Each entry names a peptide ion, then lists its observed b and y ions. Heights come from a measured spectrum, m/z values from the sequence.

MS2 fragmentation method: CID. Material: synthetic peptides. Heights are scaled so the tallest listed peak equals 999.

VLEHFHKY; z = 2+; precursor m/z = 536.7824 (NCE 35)
182.081 = 100 = y1+
213.160 = 50 = b2+
310.176 = 90 = y2+
342.202 = 30 = b3+
366.185 = 20 = y5++
382.198 = 50 = b6++
430.706 = 40 = y6++
446.245 = 999 = b7++
447.235 = 200 = y3+
479.261 = 40 = b4+
487.248 = 110 = y7++
594.303 = 50 = y4+
626.330 = 40 = b5+
731.362 = 80 = y5+
763.389 = 130 = b6+
860.405 = 90 = y6+
891.484 = 90 = b7+

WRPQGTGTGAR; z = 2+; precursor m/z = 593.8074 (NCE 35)
175.119 = 33 = y1+
281.651 = 11 = y6++
303.178 = 22 = y3+
310.162 = 11 = y7++
343.188 = 296 = b2+
404.225 = 11 = y4+
422.717 = 99 = y9++
440.240 = 22 = b3+
442.722 = 22 = b8++
461.247 = 33 = y5+
471.233 = 66 = b9++
500.768 = 176 = y10++
506.752 = 55 = b10++
562.294 = 307 = y6+
568.299 = 55 = b4+
619.316 = 99 = y7+
625.320 = 11 = b5+
726.368 = 44 = b6+
747.374 = 33 = y8+
783.390 = 33 = b7+
844.427 = 999 = y9+
884.437 = 33 = b8+
941.459 = 33 = b9+
1000.528 = 11 = y10+
1012.496 = 132 = b10+

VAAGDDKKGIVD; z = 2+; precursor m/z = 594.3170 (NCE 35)
171.113 = 40 = b2+
233.113 = 80 = y2+
242.150 = 40 = b3+
299.171 = 30 = b4+
387.721 = 60 = y7++
393.211 = 40 = b8++
403.219 = 10 = y4+
414.198 = 70 = b5+
445.235 = 30 = y8++
473.746 = 250 = y9++
478.264 = 140 = b10++
509.264 = 999 = y10++
527.798 = 470 = b11++
529.225 = 120 = b6+
531.314 = 120 = y5+
544.783 = 839 = y11++
657.320 = 40 = b7+
659.409 = 180 = y6+
774.436 = 150 = y7+
785.415 = 190 = b8+
842.437 = 40 = b9+
889.463 = 80 = y8+
946.484 = 150 = y9+
955.521 = 280 = b10+
1017.521 = 210 = y10+

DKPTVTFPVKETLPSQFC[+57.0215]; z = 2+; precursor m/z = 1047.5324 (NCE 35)
326.117 = 30 = y2+
442.230 = 20 = b4+
454.175 = 30 = y3+
493.271 = 10 = b9++
541.208 = 70 = y4+
555.268 = 20 = y9++
638.260 = 789 = y5+
642.346 = 60 = b6+
653.329 = 30 = y11++
672.364 = 10 = b12++
728.906 = 30 = b13++
751.344 = 120 = y6+
777.432 = 30 = b14++
789.414 = 210 = b7+
820.948 = 30 = b15++
826.921 = 30 = y14++
852.392 = 80 = y7+
877.445 = 40 = y15++
884.978 = 260 = b16++
886.467 = 80 = b8+
925.971 = 200 = y16++
958.512 = 699 = b17++
981.435 = 170 = y8+
985.535 = 190 = b9+
990.019 = 719 = y17++
1109.530 = 140 = y9+
1113.630 = 70 = b10+
1208.598 = 30 = y10+
1242.673 = 70 = b11+
1305.651 = 579 = y11+
1343.721 = 120 = b12+
1452.719 = 130 = y12+
1456.805 = 999 = b13+
1553.767 = 240 = y13+
1640.889 = 40 = b15+
1652.835 = 40 = y14+
1768.948 = 30 = b16+
1850.936 = 40 = y16+

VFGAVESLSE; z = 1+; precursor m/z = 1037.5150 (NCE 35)
375.203 = 30 = b4+
474.271 = 30 = b5+
564.251 = 60 = y5+
603.314 = 110 = b6+
663.320 = 50 = y6+
690.346 = 110 = b7+
791.378 = 70 = y8+
803.430 = 999 = b8+
890.462 = 519 = b9+
938.447 = 60 = y9+

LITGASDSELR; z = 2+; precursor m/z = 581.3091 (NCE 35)
227.175 = 200 = b2+
288.203 = 60 = y2+
328.223 = 90 = b3+
385.245 = 20 = b4+
417.246 = 20 = y3+
456.282 = 130 = b5+
468.225 = 639 = y9++
504.278 = 60 = y4+
524.767 = 60 = y10++
543.314 = 40 = b6+
619.305 = 100 = y5+
658.341 = 30 = b7+
706.337 = 290 = y6+
745.373 = 20 = b8+
777.374 = 100 = y7+
834.395 = 260 = y8+
874.415 = 50 = b9+
935.443 = 999 = y9+
987.499 = 40 = b10+

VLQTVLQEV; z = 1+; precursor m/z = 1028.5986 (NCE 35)
341.218 = 30 = b3+
442.266 = 50 = b4+
488.271 = 30 = y4+
541.334 = 270 = b5+
587.340 = 30 = y5+
654.419 = 290 = b6+
688.388 = 50 = y6+
782.477 = 310 = b7+
816.446 = 50 = y7+
911.520 = 999 = b8+

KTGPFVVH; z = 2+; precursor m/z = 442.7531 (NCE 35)
156.077 = 539 = y1+
230.150 = 80 = b2+
251.145 = 20 = y4++
255.145 = 170 = y2+
287.171 = 10 = b3+
299.671 = 50 = y5++
328.182 = 50 = y6++
354.214 = 100 = y3+
365.218 = 30 = b7++
378.706 = 60 = y7++
384.224 = 200 = b4+
501.282 = 40 = y4+
531.293 = 50 = b5+
598.335 = 80 = y5+
630.361 = 160 = b6+
655.356 = 490 = y6+
729.429 = 749 = b7+
756.404 = 999 = y7+

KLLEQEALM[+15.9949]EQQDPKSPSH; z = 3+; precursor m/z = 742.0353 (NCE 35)
242.186 = 42 = b2+
243.109 = 106 = y2+
326.674 = 468 = y6++
340.162 = 170 = y3+
355.270 = 64 = b3+
371.211 = 21 = b6++
427.194 = 149 = y4+
448.217 = 64 = y8++
463.271 = 42 = b8++
484.313 = 106 = b4+
512.246 = 85 = y9++
536.789 = 42 = b9++
555.289 = 85 = y5+
576.768 = 64 = y10++
601.310 = 106 = b10++
612.372 = 128 = b5+
650.285 = 149 = y11++
652.341 = 999 = y6+
665.340 = 128 = b11++
706.827 = 255 = y12++
767.368 = 128 = y7+
786.882 = 149 = b13++
806.867 = 64 = y14++
812.451 = 128 = b7+
870.896 = 191 = y15++
895.427 = 85 = y8+
899.456 = 149 = b15++
925.535 = 298 = b8+
935.418 = 191 = y16++
942.972 = 85 = b16++
991.960 = 149 = y17++
1023.485 = 42 = y9+
1035.015 = 574 = b18++
1048.502 = 425 = y18++
1072.571 = 128 = b9+
1152.528 = 42 = y10+
1201.613 = 106 = b10+
1299.563 = 42 = y11+
1329.672 = 64 = b11+
1457.730 = 42 = b12+
1572.757 = 255 = b13+

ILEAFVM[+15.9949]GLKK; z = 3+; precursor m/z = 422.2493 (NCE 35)
227.175 = 80 = b2+
455.265 = 60 = y8++
519.786 = 999 = y9++
576.328 = 180 = y10++